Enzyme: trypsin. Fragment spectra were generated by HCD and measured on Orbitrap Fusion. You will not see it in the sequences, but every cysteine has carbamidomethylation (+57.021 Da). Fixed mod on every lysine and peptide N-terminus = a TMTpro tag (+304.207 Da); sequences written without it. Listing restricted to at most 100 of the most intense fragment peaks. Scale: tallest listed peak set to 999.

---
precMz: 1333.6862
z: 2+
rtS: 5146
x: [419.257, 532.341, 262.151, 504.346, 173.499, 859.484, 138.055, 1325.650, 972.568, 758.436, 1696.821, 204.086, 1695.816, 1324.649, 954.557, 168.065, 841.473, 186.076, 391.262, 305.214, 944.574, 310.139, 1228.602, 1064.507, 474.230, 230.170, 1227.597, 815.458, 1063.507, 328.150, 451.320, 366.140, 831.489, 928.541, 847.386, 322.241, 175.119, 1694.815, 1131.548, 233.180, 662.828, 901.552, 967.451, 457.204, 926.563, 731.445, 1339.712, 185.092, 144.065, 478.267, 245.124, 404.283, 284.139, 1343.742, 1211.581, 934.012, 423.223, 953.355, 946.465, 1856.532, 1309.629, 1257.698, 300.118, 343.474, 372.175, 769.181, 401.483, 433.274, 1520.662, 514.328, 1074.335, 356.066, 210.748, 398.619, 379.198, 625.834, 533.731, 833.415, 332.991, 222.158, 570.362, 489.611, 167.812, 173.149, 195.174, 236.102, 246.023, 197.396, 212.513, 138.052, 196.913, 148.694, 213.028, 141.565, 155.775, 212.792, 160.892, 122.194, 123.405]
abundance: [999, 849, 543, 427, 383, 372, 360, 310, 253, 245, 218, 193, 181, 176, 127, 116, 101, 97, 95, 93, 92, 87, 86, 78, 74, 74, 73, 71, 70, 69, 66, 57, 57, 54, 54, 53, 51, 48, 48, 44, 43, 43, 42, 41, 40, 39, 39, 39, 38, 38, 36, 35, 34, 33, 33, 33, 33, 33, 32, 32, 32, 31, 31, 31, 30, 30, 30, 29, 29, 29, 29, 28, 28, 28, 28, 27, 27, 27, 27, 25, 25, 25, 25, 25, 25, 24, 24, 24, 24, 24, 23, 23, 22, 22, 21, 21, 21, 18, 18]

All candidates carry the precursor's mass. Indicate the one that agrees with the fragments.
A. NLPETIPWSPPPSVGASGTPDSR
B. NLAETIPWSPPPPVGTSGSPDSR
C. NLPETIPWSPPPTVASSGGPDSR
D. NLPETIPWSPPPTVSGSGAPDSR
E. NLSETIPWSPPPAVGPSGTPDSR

Candidate A: NLPETIPWSPPPSVGASGTPDSR. b and y ions that find a matching peak: 14 for A, 5 for B, 12 for C, 12 for D and 5 for E.

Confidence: very strong, 99%
Fragment annotation: 175.12 [y1], 185.09 [int. SP], 245.12 [y2-17], 262.15 [y2], 284.14 [int. PW], 300.12 [int. PDS], 305.21 [intact tag], 310.14 [int. PET-18], 328.15 [int. PET], 379.20 [int. SPPP], 391.26 [a1], 419.26 [b1], 457.20 [y4-17], 474.23 [y4], 478.27 [int. PPPSV], 504.35 [a2], 514.33 [b2-18], 532.34 [b2], 662.83 [y14^2], 758.44 [b4], 831.49 [a5], 841.47 [b5-18], 847.39 [y9], 859.48 [b5], 944.57 [a6], 946.47 [y10], 954.56 [b6-18], 972.57 [b6], 1227.60 [y13], 1228.60 [y13 13C], 1324.65 [y14], 1694.82 [y17]